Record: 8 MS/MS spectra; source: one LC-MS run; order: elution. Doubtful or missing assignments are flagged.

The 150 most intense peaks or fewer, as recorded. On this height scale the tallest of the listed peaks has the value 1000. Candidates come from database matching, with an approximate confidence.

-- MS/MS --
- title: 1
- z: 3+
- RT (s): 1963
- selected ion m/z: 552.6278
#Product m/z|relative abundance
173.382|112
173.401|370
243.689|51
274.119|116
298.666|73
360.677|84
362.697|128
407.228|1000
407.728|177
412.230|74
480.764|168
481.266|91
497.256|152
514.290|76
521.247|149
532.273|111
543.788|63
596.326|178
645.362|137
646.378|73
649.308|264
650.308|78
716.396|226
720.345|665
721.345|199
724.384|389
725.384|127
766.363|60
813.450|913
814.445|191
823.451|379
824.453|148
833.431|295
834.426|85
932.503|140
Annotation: y5 = 720.345; b6 = 724.384; b7 = 823.451; y6 = 833.431; y4 = 649.308; y5 13C = 721.345; b5 = 596.326; b4 = 497.256; y3 = 521.247; b7 13C = 824.453; y7 = 932.503; b6^2 = 362.697; b6 13C = 725.384; y5^2 = 360.677; y4 13C = 650.308; b7^2 = 412.230; b5^2 = 298.666
Peptide call: HM(ox)LVVQVIAQQW(diox)R
Certainty: 85%

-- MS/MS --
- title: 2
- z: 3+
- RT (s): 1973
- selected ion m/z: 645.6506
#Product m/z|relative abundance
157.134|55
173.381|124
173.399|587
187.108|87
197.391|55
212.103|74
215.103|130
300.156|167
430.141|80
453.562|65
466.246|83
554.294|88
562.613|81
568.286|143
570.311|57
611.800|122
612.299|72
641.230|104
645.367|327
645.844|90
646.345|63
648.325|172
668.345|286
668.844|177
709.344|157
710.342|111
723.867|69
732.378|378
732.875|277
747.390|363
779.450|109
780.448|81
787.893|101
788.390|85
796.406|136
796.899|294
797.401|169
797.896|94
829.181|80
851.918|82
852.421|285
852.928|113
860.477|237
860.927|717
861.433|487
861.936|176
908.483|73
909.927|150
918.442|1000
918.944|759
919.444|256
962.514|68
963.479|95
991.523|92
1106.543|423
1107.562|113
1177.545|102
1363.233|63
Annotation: y14^2 = 918.442; y14^2 13C = 918.944; y13^2 = 860.927; y13^2 13C = 861.433; y11^2 = 732.378; y12^2 = 796.899; y10^2 = 668.345; y13-NH3^2 = 852.421; y11^2 13C = 732.875; y14^2 13C2 = 919.444; y10^2 13C = 668.844; y13^2 13C2 = 861.936; y12^2 13C = 797.401; int. LEG = 300.156; y5 = 709.344; y14-NH3^2 = 909.927; b2 = 215.103; y9^2 = 611.800; y8 = 1107.562; y13-NH3^2 13C = 852.928; y5 13C = 710.342; y12-H2O^2 = 787.893; y12^2 13C2 = 797.896; y8^2 = 554.294; a2 = 187.108; y12-H2O^2 13C = 788.390; y3 = 466.246; y13-H2O^2 = 851.918; y9^2 13C = 612.299; y11-NH3^2 = 723.867
Peptide call: VDQQ(deam)QLDRLEGWYQR
Certainty: 55%
Other contenders: VDQ(deam)QQLDRLEGWYQR - 40%
Same sequence; the site is what is uncertain.

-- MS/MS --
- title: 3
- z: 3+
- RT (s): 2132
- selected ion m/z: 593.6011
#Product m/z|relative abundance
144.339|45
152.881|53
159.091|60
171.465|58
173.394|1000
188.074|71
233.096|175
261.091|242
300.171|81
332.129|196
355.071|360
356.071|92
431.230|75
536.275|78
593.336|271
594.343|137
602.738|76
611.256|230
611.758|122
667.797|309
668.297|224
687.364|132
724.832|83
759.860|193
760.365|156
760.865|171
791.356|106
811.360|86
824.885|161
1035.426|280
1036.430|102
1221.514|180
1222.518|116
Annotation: y11^2 = 667.797; y9 = 1035.426; b2 = 261.091; y10^2 = 611.256; y11^2 13C = 668.297; b3 = 332.129; y13^2 = 759.860; y10 = 1221.514; a2 = 233.096; y13^2 13C2 = 760.865; y13^2 13C = 760.365; y10^2 13C = 611.758; y10 13C = 1222.518; y7 = 791.356; y9 13C = 1036.430; int. IW = 300.171; y10-NH3^2 = 602.738; imm W = 159.091
Peptide call: MEAIIWDEGMGDKFH
Certainty: 90%

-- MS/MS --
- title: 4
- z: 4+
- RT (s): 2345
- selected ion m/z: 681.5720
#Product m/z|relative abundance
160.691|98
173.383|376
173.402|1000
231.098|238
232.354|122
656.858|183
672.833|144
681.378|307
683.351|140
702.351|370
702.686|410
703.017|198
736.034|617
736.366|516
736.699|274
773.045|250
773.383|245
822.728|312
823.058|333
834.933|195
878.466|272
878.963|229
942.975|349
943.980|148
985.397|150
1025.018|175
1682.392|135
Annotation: y19^3 = 736.034; y19^3 13C = 736.366; y18^3 13C = 702.686; y18^3 = 702.351; y16^2 = 942.975; y21^3 13C = 823.058; y21^3 = 822.728; y19^3 13C2 = 736.699; y15^2 = 878.466; int. ET = 231.098; y15^2 13C = 878.963; y18^3 13C2 = 703.017; y14^2 = 834.933; y11^2 = 656.858; y17^3 = 683.351
Peptide call: EQMETGYESQLDHLDREIATMVK
Certainty: 90%

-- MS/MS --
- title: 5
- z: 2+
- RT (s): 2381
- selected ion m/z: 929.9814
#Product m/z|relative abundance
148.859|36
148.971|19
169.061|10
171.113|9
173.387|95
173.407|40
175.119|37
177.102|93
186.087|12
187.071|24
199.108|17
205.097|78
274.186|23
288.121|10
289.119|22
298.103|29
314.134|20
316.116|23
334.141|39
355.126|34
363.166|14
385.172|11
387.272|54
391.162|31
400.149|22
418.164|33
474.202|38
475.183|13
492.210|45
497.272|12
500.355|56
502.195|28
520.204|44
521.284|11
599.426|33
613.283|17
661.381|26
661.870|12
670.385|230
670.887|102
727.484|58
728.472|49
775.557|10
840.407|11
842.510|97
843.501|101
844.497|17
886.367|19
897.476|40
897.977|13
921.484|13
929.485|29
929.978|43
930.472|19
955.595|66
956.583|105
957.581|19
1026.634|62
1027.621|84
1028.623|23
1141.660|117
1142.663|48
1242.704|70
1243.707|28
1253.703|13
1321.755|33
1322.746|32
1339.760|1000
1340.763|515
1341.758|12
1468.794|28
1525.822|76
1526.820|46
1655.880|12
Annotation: y12 = 1339.760; y12 13C = 1340.763; y12^2 = 670.385; y10 = 1141.660; y12^2 13C = 670.887; y7 = 842.510; a2 = 177.102; b2 = 205.097; y14 = 1525.822; y11 = 1242.704; y8 = 955.595; y9 = 1026.634; y6 = 727.484; y4 = 500.355; y3 = 387.272; y10 13C = 1142.663; y14 13C = 1526.820; a5 = 492.210; b5 = 520.204; precursor^2 = 929.978; b3 = 334.141; y1 = 175.119; y5 = 599.426; y12-H2O = 1321.755; b4 = 391.162; int. EGE-H2O = 298.103; b5-H2O = 502.195; y13 = 1468.794; y11 13C = 1243.707; y12-H2O^2 = 661.381; int. EG = 187.071; y2 = 274.186; int. EGE = 316.116; int. PTN(deam) = 314.134; precursor^2 13C = 930.472; b9-H2O = 886.367; int. PT = 199.108; int. PTN(deam)AID = 613.283; a4 = 363.166; y12-NH3^2 = 661.870; y12 13C2 = 1341.758; int. GEPT = 385.172; int. EG-H2O = 169.061; int. TN(deam)A = 288.121; int. PT-CO = 171.113
Peptide call: GFEGEPTN(deam)AIDQVILVR
Certainty: 80%
Other contenders: GFEGEPTNAIDQ(deam)VILVR - 15%
Same sequence; the site is what is uncertain.

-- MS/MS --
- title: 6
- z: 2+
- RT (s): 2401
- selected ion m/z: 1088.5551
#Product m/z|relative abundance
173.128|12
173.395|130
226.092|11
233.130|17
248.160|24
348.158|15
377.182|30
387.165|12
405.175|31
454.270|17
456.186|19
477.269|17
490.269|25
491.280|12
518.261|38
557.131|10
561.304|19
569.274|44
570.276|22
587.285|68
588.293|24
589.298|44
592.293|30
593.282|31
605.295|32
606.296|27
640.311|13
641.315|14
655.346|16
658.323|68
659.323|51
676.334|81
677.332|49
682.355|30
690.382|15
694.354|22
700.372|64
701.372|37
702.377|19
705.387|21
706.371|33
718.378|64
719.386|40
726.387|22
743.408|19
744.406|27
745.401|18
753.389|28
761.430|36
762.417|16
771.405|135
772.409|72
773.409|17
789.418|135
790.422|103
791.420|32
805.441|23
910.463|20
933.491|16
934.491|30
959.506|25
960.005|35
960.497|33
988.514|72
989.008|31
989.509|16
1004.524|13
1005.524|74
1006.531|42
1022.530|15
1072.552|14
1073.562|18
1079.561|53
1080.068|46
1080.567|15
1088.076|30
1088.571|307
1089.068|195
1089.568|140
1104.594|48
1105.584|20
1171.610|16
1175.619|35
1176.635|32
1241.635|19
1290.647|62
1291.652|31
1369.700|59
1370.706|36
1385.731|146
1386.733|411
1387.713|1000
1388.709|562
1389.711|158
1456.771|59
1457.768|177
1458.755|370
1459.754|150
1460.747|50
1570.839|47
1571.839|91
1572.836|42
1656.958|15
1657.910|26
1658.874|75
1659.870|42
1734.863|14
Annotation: y13 = 1387.713; y13 13C = 1388.709; y14 = 1458.755; precursor^2 = 1088.571; precursor^2 13C = 1089.068; y13 13C2 = 1389.711; y14 13C = 1459.754; precursor^2 13C2 = 1089.568; b8-H2O = 771.405; b8 = 789.418; b8 13C = 790.422; y15 = 1571.839; y16 = 1658.874; y9 = 1005.524; b8-H2O 13C = 772.409; y19^2 = 988.514; b6-H2O = 587.285; b7-H2O = 700.372; b7 = 718.378; y12 = 1290.647; y13-H2O = 1369.700; precursor-H2O^2 = 1079.561; y14 13C2 = 1460.747; y10 = 1104.594; precursor-H2O^2 13C = 1080.068; y16 13C = 1659.870; y9 13C = 1006.531; y15 13C = 1572.836; b7 13C = 719.386; b5 = 518.261; b7-H2O 13C = 701.372; y13-H2O 13C = 1370.706; a8 = 761.430; y18^2 = 960.005; y11 = 1175.619; y6 = 706.371; b8 13C2 = 791.420; b6 = 605.295; y12 13C = 1291.652; y19^2 13C = 989.008; y5 = 593.282; y8 = 934.491; a5 = 490.269; b6-H2O 13C = 588.293; y2 = 248.160; y7 = 805.441; y13^2 = 694.354; b7-H2O 13C2 = 702.377; b11 13C = 1073.562; b8-H2O 13C2 = 773.409; b12 = 1171.610; y19^2 13C2 = 989.509; precursor-H2O^2 13C2 = 1080.567; int. PYS = 348.158; b11 = 1072.552; a2 = 173.128
Peptide call: LSGPYSLAPN(deam)AVAEVIDTQ(deam)TK
Certainty: 99%

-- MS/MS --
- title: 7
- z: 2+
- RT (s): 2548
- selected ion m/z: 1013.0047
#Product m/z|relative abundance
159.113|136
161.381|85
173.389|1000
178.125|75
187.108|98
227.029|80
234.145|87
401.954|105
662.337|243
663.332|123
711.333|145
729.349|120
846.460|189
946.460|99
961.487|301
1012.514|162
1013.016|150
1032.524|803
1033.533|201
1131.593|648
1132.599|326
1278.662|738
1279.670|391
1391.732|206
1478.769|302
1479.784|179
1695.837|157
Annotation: y10 = 1032.524; y12 = 1278.662; y11 = 1131.593; y12 13C = 1279.670; y11 13C = 1132.599; y14 = 1478.769; y9 = 961.487; y6 = 662.337; y10 13C = 1033.533; y8 = 846.460; y14 13C = 1479.784; a2 = 159.113; b8-H2O = 729.349; b2 = 187.108; y2 = 234.145
Peptide call: SVGSSESLFVADAIAQ(deam)EVSK
Certainty: 95%

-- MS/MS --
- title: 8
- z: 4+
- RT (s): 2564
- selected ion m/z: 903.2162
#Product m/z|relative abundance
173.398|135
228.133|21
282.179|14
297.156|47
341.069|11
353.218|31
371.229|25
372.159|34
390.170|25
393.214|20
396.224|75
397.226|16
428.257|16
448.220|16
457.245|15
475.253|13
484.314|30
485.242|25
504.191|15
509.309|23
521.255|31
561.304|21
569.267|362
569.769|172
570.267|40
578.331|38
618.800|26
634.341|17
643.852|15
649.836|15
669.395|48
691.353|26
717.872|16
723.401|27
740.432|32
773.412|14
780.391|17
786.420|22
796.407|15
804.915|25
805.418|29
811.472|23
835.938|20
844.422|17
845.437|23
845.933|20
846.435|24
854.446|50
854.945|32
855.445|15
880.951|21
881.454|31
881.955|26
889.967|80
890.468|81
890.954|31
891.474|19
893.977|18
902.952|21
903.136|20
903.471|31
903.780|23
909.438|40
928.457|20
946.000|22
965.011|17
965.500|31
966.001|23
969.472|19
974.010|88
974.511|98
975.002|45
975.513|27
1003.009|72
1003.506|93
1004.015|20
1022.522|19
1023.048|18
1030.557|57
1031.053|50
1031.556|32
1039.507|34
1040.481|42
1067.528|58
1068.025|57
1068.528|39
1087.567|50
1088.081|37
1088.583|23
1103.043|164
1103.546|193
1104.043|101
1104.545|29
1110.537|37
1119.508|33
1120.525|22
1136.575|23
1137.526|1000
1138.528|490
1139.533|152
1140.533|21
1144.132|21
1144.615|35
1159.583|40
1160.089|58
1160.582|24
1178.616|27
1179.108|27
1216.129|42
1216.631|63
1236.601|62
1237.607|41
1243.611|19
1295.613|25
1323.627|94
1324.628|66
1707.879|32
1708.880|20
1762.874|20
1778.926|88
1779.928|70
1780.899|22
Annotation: y10 = 1137.526; y10 13C = 1138.528; y10^2 = 569.267; y10^2 13C = 569.769; y10 13C2 = 1139.533; b21^2 13C = 974.511; y12 = 1323.627; b19 = 1778.926; b21^2 = 974.010; b19^2 13C = 890.468; b19^2 = 889.967; int. PALN = 396.224; b19 13C = 1779.928; y12 13C = 1324.628; y11 = 1236.601; b22^2 = 1030.557; b23^2 = 1087.567; b18^2 = 854.446; b22^2 13C = 1031.053; b7 = 669.395; y9 = 1040.481; y11 13C = 1237.607; y10^2 13C2 = 570.267; y8 = 909.438; y10-H2O = 1119.508; b22^2 13C2 = 1031.556; b8 = 740.432; b18^2 13C = 854.945; b18 = 1707.879; b4-H2O = 353.218; b19-NH3^2 = 881.454; y5 = 521.255; b11-NH3 = 965.500; b5 = 484.314; b17^2 13C = 805.418; b8-NH3 = 723.401; b25-H2O^2 13C = 1179.108; b25-H2O^2 = 1178.616; b19-NH3^2 13C = 881.955; y11^2 = 618.800; y7 = 691.353; b4 = 371.229; b17^2 = 804.915; b18-H2O^2 13C2 = 846.435; b9 = 811.472; int. PALNL = 509.309; b18-H2O^2 = 845.437; int. LN = 228.133; b24^2 = 1144.132; b19-H2O^2 = 880.951; y10 13C3 = 1140.533; b18-H2O^2 13C = 845.933; b18 13C = 1708.880; b12-NH3 = 1022.522; b21-H2O^2 = 965.011; y6 = 634.341; int. PALN 13C = 397.226; int. PMW(diox)G = 504.191; y22^3 = 796.407; b18^2 13C2 = 855.445
Peptide call: AVSLLNAAAGNGIAHTM(ox)VAPALNLSVPMW(diox)GLSGTEK
Certainty: 85%

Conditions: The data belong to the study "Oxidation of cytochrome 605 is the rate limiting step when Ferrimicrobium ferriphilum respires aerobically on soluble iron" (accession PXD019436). The sample was prepared from Ferrimicrobium acidiphilum DSM 19497. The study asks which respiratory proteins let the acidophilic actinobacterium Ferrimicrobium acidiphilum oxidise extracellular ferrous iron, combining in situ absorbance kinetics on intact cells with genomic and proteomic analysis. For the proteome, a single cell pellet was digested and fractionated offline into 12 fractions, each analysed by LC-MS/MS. Conditions of this sample: run type: fraction series; strain: DSM 19497; material: cells; fraction: basic reverse phase fraction 08. Peptides were produced with trypsin as the protease. Acquired on Orbitrap Fusion with HCD.